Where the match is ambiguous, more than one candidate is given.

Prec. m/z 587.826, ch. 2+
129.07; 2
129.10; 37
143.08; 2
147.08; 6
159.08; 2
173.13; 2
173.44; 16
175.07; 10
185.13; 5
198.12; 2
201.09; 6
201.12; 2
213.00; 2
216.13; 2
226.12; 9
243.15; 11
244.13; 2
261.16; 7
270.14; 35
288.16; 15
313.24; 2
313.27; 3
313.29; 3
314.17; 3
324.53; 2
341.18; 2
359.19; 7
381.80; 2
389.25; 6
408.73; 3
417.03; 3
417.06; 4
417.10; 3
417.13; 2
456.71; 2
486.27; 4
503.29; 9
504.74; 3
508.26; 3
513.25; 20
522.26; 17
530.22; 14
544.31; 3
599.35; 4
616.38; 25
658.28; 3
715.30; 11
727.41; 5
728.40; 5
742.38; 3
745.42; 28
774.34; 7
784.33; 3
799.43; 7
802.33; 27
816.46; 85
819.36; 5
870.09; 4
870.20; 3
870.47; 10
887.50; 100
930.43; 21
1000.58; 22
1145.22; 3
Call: SSLAAELNKNK
Match probability: 99%
Next best: none close
Formula: C49H87N15O18; Matched intensity: 69%; Backbone bonds with an ion: 9 of 10; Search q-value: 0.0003; Protein match: Cyclin-dependent kinase 13 (CDK13, Q14004); Location: 447-457; Taxon: Homo sapiens
Fragment assignments: 129.10 [y1-H2O], 143.08 [internal AA], 147.08 [a2], 173.13 [internal SL-CO], 175.07 [b2], 185.13 [internal LA], 201.09 [internal AE], 201.12 [internal SL], 243.15 [y2-H2O], 244.13 [y2-NH3], 261.16 [y2], 270.14 [b3-H2O], 288.16 [b3], 314.17 [internal AEL], 341.18 [b4-H2O], 359.19 [b4], 389.25 [y3], 408.73 [y7++], 486.27 [y4-NH3], 503.29 [y4], 544.31 [y10++], 599.35 [y5-NH3], 616.38 [y5], 727.41 [y6-H2O], 728.40 [y6-NH3], 745.42 [y6], 799.43 [y7-NH3], 816.46 [y7], 870.47 [y8-NH3], 887.50 [y8], 1000.58 [y9]

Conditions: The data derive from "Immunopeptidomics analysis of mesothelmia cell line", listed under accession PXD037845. The sample was sourced from Homo sapiens. Measurement was carried out with no protease digestion. Instrument: Orbitrap Fusion.